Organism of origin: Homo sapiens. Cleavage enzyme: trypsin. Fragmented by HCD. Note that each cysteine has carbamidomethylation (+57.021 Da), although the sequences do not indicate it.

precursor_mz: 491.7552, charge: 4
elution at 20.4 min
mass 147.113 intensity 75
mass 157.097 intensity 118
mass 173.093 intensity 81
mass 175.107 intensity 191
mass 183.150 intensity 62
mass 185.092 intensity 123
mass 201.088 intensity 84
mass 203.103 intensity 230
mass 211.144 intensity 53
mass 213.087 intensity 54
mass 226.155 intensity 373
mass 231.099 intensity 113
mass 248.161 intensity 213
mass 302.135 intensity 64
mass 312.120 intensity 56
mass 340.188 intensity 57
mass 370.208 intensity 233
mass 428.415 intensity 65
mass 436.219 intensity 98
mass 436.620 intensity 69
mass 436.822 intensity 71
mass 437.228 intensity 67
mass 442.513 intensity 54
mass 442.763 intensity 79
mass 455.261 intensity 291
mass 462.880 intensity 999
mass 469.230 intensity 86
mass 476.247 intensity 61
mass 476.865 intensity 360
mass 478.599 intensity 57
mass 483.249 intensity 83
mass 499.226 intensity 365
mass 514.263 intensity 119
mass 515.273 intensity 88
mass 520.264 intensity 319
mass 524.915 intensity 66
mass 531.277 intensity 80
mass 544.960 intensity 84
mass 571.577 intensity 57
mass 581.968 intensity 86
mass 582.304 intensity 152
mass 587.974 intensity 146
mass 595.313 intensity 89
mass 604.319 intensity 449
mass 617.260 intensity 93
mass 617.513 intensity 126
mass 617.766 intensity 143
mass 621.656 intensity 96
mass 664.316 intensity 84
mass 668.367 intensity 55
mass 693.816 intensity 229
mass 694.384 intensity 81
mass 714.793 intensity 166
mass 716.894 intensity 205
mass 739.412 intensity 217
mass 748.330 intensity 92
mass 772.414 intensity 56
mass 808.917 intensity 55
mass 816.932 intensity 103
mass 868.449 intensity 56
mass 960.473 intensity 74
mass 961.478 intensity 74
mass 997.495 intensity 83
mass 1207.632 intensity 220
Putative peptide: TTEAEPKPLEEPKHETK, confident
Modifications: none | Elemental formula: C85H138N22O31 | Precursor mass error: +0.9 ppm | Protein's organism: Homo sapiens | Neutral mass: 1962.992 Da | Residues the ladder does not order: A4-E5, P8-L9, P12-K13, H14-E15
Labelled peaks:
604.32	y10^2
370.21	y6^2
203.10	b2
1207.63	y10
739.41	y6
248.16	y2
716.89	y12^2
175.11	a2
587.97	y15^3
185.09	b2-18
514.26	y4
816.93	y14^2
621.66	y16^3
595.31	y10-18^2
469.23	internal PLEE
544.96	y14^3
997.50	y8
147.11	y1
302.14	internal TEA
340.19	internal PLE
868.45	y7
772.41	y13-18^2
668.37	y11^2